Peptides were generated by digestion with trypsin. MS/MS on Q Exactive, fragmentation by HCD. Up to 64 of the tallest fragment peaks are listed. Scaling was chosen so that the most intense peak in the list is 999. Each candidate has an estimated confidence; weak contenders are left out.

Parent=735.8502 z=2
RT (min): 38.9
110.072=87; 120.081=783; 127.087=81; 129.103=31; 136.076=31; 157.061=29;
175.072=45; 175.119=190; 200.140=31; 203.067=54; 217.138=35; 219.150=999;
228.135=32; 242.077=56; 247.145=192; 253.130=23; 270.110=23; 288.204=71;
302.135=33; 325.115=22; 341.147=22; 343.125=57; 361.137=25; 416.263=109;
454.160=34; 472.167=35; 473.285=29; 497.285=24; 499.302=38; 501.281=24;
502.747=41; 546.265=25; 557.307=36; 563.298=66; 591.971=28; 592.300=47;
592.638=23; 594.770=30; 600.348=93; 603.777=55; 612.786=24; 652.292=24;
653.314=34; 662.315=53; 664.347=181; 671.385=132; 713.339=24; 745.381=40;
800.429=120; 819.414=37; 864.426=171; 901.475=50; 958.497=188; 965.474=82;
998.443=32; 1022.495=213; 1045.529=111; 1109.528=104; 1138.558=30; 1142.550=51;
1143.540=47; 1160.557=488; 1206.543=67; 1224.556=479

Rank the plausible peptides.
FVN(+0.98)SGTEATM(+15.99)GAIR - very high

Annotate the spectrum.
y1 175.119
y2 288.204
y4 416.263
y5 563.298
y6 664.347
y8 864.426
y9 965.474
y10 1022.495
y11 1109.528
y12 1224.556
y12++ 612.786
y13++ 662.315
b2 247.145
y5-CH4SO 499.302
y6-CH4SO 600.348
y7-CH4SO 671.385
y8-CH4SO 800.429
y9-CH4SO 901.475
y10-CH4SO 958.497
y10-H2O++ 502.747
y11-CH4SO 1045.529
y12-CH4SO 1160.557
y12-H2O 1206.543
y12-H2O++ 603.777
y13-H2O++ 653.314
a2 219.150
internal N(+0.98)S-CO 175.072
internal N(+0.98)S 203.067
internal VN(+0.98)S 302.135
internal N(+0.98)SGT 361.137
immonium F 120.081

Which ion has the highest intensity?
Ion: a2. m/z: 219.150. Corresponds to the first 2 residues (FV), charge 1+, minus CO.

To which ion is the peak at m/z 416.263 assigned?
At m/z 416.263: y4, corresponding to the last 4 residues (GAIR), charge 1+.

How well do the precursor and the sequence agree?
Calculated m/z: 735.8483; error: +2.6 ppm.

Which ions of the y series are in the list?
y1, y2, y4, y5, y6, y8, y9, y10, y11, y12 and y13.